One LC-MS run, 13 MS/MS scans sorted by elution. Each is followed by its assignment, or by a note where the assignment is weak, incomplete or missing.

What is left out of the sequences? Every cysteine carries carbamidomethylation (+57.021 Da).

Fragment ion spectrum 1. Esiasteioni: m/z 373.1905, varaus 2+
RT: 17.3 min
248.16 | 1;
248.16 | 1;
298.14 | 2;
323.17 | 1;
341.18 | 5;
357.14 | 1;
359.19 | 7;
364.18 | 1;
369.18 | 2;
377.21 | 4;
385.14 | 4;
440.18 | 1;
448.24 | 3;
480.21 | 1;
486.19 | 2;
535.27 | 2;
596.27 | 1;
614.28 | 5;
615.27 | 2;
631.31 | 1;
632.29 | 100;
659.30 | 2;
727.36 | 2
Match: LN(-nh3)SAETK, 75%
Assignments: [(248.16, "y2"), (298.14, "b3"), (341.18, "a4"), (359.19, "y3-H2O"), (364.18, "parent-H2O²⁺"), (369.18, "b4"), (377.21, "y3"), (385.14, "N(-nh3)SAE internal"), (448.24, "y4"), (480.21, "b5-H2O"), (535.27, "y5"), (614.28, "y6-H2O"), (615.27, "y6-NH3"), (632.29, "y6")]

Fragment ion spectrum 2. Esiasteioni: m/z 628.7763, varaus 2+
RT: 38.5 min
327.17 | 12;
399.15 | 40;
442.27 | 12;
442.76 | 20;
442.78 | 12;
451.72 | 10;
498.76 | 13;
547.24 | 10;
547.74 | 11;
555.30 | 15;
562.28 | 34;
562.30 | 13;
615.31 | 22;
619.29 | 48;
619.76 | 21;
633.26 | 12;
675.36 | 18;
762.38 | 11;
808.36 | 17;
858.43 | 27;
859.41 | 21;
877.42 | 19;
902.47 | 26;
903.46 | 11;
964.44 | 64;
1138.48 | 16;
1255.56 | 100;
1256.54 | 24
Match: SGM(ox)SDSICLNR selected as M+1, 99%
Assignments: [(547.24, "y9-H2O²⁺"), (547.74, "y9-NH3²⁺"), (562.28, "y4"), (619.76, "parent-NH3²⁺"), (675.36, "y5"), (762.38, "y6"), (859.41, "y7-H2O"), (877.42, "y7"), (964.44, "y8")]

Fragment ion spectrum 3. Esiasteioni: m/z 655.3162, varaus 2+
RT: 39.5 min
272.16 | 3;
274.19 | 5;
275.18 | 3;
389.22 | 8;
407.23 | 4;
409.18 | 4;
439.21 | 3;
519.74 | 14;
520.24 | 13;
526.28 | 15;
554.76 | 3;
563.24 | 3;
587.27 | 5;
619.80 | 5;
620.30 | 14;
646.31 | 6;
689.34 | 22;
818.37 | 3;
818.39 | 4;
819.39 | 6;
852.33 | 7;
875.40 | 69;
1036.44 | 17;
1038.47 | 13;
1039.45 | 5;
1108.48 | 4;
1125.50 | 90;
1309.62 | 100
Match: ALSYGEYHDVR, 99%
Assignments: [(272.16, "b3"), (274.19, "y2"), (389.22, "y3"), (519.74, "y8²⁺"), (526.28, "y4"), (619.80, "y10²⁺"), (646.31, "parent-H2O²⁺"), (689.34, "y5"), (818.37, "y6"), (875.40, "y7"), (1036.44, "b9"), (1038.47, "y8"), (1108.48, "y9-NH3"), (1125.50, "y9"), (1309.62, "parent")]

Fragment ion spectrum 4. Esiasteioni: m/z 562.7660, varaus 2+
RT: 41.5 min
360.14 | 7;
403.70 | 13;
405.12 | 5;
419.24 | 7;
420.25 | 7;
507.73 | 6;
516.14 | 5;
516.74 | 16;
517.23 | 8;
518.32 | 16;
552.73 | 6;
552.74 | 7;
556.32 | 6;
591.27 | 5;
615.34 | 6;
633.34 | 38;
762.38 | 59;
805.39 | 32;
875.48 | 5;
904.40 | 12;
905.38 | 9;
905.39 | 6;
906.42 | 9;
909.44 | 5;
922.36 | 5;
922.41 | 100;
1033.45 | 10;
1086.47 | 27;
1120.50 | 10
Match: AQCEDVMLR selected as M+3, 99%
Assignments: [(419.24, "y3"), (516.74, "y8-H2O²⁺"), (517.23, "y8-NH3²⁺"), (518.32, "y4"), (552.74, "parent-NH3²⁺"), (615.34, "y5-H2O"), (633.34, "y5"), (762.38, "y6"), (904.40, "y7-H2O"), (905.39, "y7-NH3"), (922.41, "y7"), (1033.45, "y8-NH3")]

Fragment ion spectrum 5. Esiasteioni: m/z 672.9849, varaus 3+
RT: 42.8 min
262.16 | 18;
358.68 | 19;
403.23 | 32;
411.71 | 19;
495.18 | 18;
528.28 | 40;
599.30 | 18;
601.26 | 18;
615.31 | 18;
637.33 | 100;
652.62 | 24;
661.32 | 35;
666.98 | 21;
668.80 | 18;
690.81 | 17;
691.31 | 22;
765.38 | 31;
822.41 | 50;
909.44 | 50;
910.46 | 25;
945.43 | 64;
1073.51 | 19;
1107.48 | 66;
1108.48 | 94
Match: KN(deam)GQVSTDNYSGQYALDR, 90%
Assignments: [(358.68, "b7²⁺"), (403.23, "y3"), (411.71, "y7²⁺"), (528.28, "b5"), (615.31, "b6"), (637.33, "y5"), (666.98, "parent-H2O³⁺"), (690.81, "b13²⁺"), (765.38, "y6"), (822.41, "y7"), (909.44, "y8"), (945.43, "b9"), (1108.48, "b10")]

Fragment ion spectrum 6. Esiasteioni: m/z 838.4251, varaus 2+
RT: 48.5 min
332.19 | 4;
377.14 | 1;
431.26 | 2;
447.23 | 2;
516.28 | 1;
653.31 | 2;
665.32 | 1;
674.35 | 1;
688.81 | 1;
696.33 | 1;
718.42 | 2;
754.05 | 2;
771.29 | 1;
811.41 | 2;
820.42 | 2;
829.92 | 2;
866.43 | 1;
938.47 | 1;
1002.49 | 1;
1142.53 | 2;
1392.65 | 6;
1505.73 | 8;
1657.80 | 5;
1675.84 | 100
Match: GLISYTTEHNLN(deam)GQK, 90%; or GLISYTTEHN(deam)LNGQK, 10%
The site of the modification is ambiguous.
Assignments (top candidate): [(332.19, "y3"), (516.28, "b5-H2O"), (653.31, "y11²⁺"), (674.35, "y6"), (811.41, "y7"), (1002.49, "b9"), (1142.53, "y10"), (1392.65, "y12"), (1505.73, "y13"), (1675.84, "parent")]

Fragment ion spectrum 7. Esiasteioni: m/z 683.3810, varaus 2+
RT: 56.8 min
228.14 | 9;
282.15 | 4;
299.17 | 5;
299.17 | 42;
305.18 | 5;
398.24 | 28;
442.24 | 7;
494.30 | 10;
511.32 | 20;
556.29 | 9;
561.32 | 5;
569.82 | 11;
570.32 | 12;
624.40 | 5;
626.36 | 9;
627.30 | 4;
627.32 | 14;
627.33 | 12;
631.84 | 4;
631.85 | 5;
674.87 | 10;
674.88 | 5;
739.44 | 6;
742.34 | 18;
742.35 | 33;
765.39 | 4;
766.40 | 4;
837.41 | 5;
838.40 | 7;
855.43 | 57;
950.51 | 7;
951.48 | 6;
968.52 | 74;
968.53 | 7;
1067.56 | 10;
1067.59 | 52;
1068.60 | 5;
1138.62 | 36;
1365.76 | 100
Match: NLAVLLDANHTGK, 75%
Assignments: [(228.14, "b2"), (282.15, "b3-NH3"), (299.17, "b3"), (305.18, "y3"), (398.24, "b4"), (442.24, "y4"), (494.30, "b5-NH3"), (511.32, "b5"), (556.29, "y5"), (569.82, "y11²⁺"), (570.32, "y11²⁺ 13C"), (624.40, "b6"), (626.36, "y12²⁺"), (627.32, "y6"), (674.87, "parent-NH3²⁺"), (739.44, "b7"), (742.35, "y7"), (838.40, "y8-NH3"), (855.43, "y8"), (950.51, "y9-H2O"), (951.48, "y9-NH3"), (968.52, "y9"), (1067.59, "y10"), (1138.62, "y11"), (1365.76, "parent")]

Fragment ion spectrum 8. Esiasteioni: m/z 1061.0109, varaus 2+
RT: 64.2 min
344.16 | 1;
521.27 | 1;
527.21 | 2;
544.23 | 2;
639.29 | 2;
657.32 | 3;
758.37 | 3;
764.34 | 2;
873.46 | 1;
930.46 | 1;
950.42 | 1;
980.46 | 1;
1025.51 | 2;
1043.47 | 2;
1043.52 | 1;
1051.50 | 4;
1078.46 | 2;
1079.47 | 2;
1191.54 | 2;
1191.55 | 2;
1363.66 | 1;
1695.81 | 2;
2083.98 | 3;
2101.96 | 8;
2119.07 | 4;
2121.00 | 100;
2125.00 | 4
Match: QTADQLTTAIQDAQN(deam)DSATK, 70%; or QTADQLTTAIQDAQ(deam)NDSATK, 15%
The site of the modification is ambiguous.
Assignments (top candidate): [(527.21, "b5-NH3"), (544.23, "b5"), (657.32, "b6"), (758.37, "b7"), (764.34, "y7"), (930.46, "b9"), (950.42, "y9"), (1025.51, "b10-H2O"), (1043.52, "b10"), (1078.46, "y10"), (1191.55, "y11"), (1363.66, "y13"), (2121.00, "parent")]

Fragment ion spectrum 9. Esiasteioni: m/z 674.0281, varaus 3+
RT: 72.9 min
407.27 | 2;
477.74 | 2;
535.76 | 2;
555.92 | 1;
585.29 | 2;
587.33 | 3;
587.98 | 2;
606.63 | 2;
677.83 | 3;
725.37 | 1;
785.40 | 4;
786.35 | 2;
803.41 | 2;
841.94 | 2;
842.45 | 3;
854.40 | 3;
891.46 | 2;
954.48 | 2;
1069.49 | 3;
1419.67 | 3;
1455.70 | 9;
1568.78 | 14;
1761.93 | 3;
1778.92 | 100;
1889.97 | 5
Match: IQPLITWVDTEHNAVQR, 90%
Assignments: [(477.74, "y8²⁺"), (587.33, "y5"), (677.83, "y11²⁺"), (954.48, "y8"), (1455.70, "y12"), (1568.78, "y13"), (1778.92, "y15"), (1889.97, "y16-NH3")]

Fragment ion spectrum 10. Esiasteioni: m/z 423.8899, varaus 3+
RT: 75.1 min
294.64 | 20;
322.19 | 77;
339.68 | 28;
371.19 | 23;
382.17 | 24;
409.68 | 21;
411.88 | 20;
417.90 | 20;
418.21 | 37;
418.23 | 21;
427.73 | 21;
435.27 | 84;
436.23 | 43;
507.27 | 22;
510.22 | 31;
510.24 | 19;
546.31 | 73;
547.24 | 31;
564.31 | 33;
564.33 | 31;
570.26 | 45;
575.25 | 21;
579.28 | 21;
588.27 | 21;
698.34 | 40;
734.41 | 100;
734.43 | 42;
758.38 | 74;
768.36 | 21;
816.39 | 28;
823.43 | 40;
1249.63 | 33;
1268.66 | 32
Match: QQAAIGLEIFR and an aluminium ion in place of three protons (+23.958 Da), position not fixed by the fragments, 90%
Assignments: [(294.64, "y4²⁺"), (322.19, "y2"), (382.17, "b4-NH3"), (418.21, "parent-NH3³⁺"), (435.27, "y3"), (436.23, "y7²⁺"), (507.27, "y9²⁺"), (570.26, "y4-H2O"), (588.27, "y4"), (758.38, "y6")]

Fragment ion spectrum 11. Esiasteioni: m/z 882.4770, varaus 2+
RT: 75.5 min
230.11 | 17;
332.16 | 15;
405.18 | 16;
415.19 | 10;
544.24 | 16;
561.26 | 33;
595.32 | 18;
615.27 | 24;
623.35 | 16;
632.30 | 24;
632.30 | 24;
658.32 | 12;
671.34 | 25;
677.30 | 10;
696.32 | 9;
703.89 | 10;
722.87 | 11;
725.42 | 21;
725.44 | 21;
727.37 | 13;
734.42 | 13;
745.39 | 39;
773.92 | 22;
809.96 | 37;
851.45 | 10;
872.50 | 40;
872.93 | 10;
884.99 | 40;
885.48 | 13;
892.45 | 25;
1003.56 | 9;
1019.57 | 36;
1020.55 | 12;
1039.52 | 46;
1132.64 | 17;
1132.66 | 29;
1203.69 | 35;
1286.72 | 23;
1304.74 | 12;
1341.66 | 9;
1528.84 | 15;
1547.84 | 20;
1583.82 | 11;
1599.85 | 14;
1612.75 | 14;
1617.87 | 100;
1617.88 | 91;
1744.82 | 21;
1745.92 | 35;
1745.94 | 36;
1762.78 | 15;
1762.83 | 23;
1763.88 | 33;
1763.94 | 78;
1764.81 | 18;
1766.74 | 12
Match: KIQNQLFFIATQNAQ, 99%
Assignments: [(230.11, "TQ internal"), (332.16, "y3"), (544.24, "y5-NH3"), (561.26, "y5"), (595.32, "b5-NH3"), (615.27, "y6-NH3"), (632.30, "y6"), (725.44, "b6"), (727.37, "y7-H2O"), (745.39, "y7"), (773.92, "b13²⁺"), (872.50, "b7"), (892.45, "y8"), (1019.57, "b8"), (1039.52, "y9"), (1132.66, "b9"), (1203.69, "b10"), (1286.72, "b11-H2O"), (1304.74, "b11"), (1528.84, "b13-H2O"), (1599.85, "b14-H2O"), (1617.87, "b14")]

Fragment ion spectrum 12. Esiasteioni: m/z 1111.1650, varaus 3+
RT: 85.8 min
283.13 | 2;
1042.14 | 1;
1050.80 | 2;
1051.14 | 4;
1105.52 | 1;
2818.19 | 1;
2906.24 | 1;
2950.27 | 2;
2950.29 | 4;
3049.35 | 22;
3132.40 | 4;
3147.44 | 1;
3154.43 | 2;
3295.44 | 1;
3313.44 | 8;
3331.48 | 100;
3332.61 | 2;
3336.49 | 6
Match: VSQISNEAFENDNHQFEFHPSFDMVVTY, 60%
Assignments: [(283.13, "y2"), (1105.52, "b10"), (2950.27, "b25"), (3049.35, "b26"), (3132.40, "b27-H2O"), (3331.48, "parent")]

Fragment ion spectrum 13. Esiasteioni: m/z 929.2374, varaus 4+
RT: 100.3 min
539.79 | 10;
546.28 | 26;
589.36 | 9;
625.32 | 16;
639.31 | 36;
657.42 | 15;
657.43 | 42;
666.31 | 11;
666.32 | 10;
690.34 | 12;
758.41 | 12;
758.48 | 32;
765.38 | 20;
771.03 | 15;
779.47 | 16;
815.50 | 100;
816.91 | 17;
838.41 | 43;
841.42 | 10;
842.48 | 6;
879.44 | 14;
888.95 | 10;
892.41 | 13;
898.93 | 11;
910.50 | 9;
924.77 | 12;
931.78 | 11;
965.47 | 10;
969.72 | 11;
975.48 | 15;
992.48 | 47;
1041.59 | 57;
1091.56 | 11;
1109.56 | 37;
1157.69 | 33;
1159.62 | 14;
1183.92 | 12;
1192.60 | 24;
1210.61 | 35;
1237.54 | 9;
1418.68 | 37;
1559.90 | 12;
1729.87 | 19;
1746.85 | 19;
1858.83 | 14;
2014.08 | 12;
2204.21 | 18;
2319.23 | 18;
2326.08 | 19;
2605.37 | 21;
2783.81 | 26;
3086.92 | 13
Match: NADPQLAQATVTWNQN(deam)TNQFTLVGATIGTGVLAVAK, 25%; or NADPQLAQATVTWNQNTN(deam)QFTLVGATIGTGVLAVAK, 25%; or NADPQLAQATVTWN(deam)QNTNQFTLVGATIGTGVLAVAK, 25%; or NADPQLAQATVTWNQ(deam)NTNQFTLVGATIGTGVLAVAK, 5%
The site of the modification is ambiguous.
Assignments (top candidate): [(639.31, "b6"), (657.43, "y7"), (758.48, "y8"), (815.50, "y9"), (838.41, "b8"), (892.41, "b9-NH3"), (992.48, "b10-H2O"), (1091.56, "b11-H2O"), (1109.56, "b11"), (1157.69, "y13"), (1159.62, "y23²⁺"), (1192.60, "b12-H2O"), (1210.61, "b12"), (2204.21, "y22"), (2605.37, "y25")]

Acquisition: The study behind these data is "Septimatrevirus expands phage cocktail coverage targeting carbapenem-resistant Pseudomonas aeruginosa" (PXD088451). The digest was prepared with trypsin. Acquisition was done on timsTOF HT.